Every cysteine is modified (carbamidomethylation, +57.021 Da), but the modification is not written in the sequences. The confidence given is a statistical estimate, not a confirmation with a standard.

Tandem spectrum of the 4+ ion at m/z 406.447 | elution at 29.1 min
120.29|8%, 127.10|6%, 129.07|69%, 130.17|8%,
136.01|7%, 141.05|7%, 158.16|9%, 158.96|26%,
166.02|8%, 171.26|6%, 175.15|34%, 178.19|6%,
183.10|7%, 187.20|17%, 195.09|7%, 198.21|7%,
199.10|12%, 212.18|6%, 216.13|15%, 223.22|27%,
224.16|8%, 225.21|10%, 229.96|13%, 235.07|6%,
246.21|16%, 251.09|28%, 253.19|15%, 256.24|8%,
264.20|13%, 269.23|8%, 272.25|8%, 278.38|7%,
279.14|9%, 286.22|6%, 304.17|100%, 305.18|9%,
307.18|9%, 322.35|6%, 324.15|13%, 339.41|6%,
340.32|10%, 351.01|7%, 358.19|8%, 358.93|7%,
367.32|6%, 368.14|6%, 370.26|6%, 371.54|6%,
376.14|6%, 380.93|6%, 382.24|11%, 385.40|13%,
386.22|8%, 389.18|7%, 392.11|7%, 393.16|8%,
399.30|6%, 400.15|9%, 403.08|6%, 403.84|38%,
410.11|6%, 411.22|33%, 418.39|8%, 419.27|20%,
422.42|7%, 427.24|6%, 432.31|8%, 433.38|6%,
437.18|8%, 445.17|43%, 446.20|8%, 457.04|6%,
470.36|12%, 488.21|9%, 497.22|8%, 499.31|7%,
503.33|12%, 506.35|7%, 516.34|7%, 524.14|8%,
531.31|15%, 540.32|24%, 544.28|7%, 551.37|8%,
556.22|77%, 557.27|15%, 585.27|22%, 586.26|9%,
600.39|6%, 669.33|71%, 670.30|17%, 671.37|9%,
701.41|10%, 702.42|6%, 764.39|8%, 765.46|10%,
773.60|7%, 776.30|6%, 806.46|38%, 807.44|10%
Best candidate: SKGGDVSWHIHDER [0.99]
Molecular formula: C69H103N23O23; Theoretical neutral mass: 1621.7597 Da; Intensity explained: 44%; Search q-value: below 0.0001
Matched peaks: y1 +R at 175.15; y2 +E at 304.17; y3 +D at 419.27; y4 +H at 556.22; y5 +I at 669.33; y6 +H at 806.46; y6^2 at 403.84; y8^2 +SW at 540.32; b2 +SK at 216.13; b5 +GGD at 445.17; b5^2 at 223.22; b6 +V at 544.28; b2-NH3 at 199.10; b5-H2O at 427.24; b7-H2O^2 at 307.18; b8-H2O^2 at 400.15; imm(W) at 158.96; b5 13C at 446.20; y4 13C at 557.27; y5 13C at 670.30; y6 13C at 807.44

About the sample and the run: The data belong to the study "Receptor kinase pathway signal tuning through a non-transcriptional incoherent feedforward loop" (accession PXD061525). This one is from Arabidopsis thaliana. Sample conditions: treatment: CLE45 peptide; material: roots; dose: 20 nM; time: 3 h treatment; extract: anti-GFP immunoprecipitate, gel lane 15-250 kDa. The proteins underwent trypsin digestion. Measured on Orbitrap Fusion. The fragment scans are low resolution (about ±0.5 m/z).